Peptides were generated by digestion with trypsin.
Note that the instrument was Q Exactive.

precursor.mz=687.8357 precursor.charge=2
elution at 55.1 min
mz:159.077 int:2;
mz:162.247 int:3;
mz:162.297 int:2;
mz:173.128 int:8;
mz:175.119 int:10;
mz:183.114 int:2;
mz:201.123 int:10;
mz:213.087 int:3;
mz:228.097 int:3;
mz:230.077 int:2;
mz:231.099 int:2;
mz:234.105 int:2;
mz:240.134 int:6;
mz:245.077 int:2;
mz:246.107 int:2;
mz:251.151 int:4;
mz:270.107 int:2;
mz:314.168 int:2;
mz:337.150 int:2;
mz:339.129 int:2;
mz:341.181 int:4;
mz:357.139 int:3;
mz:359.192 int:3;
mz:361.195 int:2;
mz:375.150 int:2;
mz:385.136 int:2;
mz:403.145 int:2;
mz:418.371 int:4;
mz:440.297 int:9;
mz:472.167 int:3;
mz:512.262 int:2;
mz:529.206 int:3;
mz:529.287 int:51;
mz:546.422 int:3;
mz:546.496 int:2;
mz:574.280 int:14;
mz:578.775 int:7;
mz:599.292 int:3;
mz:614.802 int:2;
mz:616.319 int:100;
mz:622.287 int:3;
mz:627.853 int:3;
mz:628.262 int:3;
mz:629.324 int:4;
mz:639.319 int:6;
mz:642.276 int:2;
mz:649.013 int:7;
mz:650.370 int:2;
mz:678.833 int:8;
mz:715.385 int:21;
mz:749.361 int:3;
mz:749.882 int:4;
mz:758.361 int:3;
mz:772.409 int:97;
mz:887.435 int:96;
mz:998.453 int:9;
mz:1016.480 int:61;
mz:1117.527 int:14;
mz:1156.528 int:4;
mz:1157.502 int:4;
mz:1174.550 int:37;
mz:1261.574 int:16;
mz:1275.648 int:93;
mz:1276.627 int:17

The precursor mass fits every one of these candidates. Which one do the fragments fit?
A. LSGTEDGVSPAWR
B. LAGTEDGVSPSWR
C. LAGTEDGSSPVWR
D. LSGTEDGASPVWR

Best fit: A

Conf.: confident, 99%
Fragment assignments: 616.32 is y5 | 772.41 is y7 | 887.44 is y8 | 1016.48 is y9 | 529.29 is y4 | 1174.55 is y11 | 715.39 is y6 | 1261.57 is y12 | 1117.53 is y10 | 201.12 is b2 | 175.12 is y1 | 173.13 is a2 | 678.83 is prec-H2O++ | 578.78 is y11-H2O++ | 240.13 is b3-H2O | 1156.53 is y11-H2O | 341.18 is b4-H2O | 359.19 is b4 | 622.29 is y12-H2O++ | 599.29 is y5-NH3 | 228.10 is SGT-H2O internal | 213.09 is TE-H2O internal | 642.28 is b7-H2O | 361.20 is y2 | 403.15 is GTED internal | 246.11 is SGT internal | 159.08 is GT internal | 512.26 is y4-NH3 | 375.15 is SGTE internal | 245.08 is ED internal | 183.11 is b2-H2O | 231.10 is TE internal